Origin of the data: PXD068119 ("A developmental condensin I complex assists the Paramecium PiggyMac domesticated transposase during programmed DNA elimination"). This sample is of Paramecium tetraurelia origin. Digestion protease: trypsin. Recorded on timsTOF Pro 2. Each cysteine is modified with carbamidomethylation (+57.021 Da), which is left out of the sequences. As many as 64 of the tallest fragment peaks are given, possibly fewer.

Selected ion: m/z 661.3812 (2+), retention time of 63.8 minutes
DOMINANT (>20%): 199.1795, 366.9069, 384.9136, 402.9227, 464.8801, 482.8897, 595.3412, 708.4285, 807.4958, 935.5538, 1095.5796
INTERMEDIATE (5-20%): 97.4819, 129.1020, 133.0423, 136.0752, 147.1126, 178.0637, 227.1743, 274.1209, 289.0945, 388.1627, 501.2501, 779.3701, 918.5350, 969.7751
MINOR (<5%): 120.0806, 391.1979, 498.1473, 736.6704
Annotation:
mz,ion
199.1795,a2
1095.5796,y9
807.4958,y7
708.4285,y6
935.5538,y8
595.3412,y5
227.1743,b2
133.0423,immonium C(cam)
388.1627,int CQV
136.0752,immonium Y
501.2501,int ICQV
918.5350,y8-NH3
147.1126,y1
129.1020,y1-H2O
Suggested sequence: IICQVIYATLK 0.99
Modified residues: only the fixed ones
Elemental formula: C61H104N14O16S
Precursor mass error: +0.2 ppm
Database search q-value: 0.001
Residues the ladder does not order: Y7-L10